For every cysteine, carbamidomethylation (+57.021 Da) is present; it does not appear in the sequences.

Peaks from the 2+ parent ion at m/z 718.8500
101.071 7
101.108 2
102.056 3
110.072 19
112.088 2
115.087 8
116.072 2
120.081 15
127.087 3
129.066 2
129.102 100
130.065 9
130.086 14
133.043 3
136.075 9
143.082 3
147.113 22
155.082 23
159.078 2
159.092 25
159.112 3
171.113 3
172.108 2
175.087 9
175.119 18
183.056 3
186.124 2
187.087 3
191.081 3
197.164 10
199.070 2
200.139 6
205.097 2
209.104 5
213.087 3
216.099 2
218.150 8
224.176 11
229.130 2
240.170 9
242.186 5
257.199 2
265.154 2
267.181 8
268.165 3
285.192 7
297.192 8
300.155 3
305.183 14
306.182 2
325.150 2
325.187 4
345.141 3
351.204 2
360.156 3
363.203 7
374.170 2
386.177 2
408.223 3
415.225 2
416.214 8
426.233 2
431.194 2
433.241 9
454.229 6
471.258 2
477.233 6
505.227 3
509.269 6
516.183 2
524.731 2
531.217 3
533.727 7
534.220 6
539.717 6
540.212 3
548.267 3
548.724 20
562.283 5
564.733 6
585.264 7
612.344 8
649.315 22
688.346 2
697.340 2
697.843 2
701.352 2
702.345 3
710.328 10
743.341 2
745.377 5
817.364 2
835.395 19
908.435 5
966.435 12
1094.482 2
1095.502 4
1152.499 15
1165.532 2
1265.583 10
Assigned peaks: y1 at 147.11, y2 at 218.15, y3 at 305.18, y4 at 433.24, y5 at 562.28, y6 at 649.32, y7 at 835.40, y8 at 966.44, y10 at 1152.50, y11 at 1265.58, b1 at 172.11, b2 at 285.19, b4 at 471.26, y1-H2O at 129.10, y1-NH3 at 130.09, y2-H2O at 200.14, y4-H2O at 415.23, y4-NH3 at 416.21, b2-H2O at 267.18, b2-NH3 at 268.17, b3-NH3 at 325.19, b4-NH3 at 454.23, b5-NH3 at 585.26, b6-NH3++ at 386.18, a2 at 257.20, prec-NH3++ at 710.33, internal LGE at 300.16, internal SEQ at 345.14, internal LGEM at 431.19, internal WSEQ at 531.22, Imm-Q at 101.07, Imm-K at 101.11, Imm-E at 102.06, Imm-W at 159.09
Top candidate: [Carbamyl]-KLGEMWSEQSAK (confidence 90%)
Modified residues: carbamylation on the N-terminus
Monoisotopic mass: 1435.6766 Da
Intensity explained: 52%
Neutral mass: 1435.685 Da

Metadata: Taxonomy: Homo sapiens. The protease used was trypsin. Fragmented by HCD.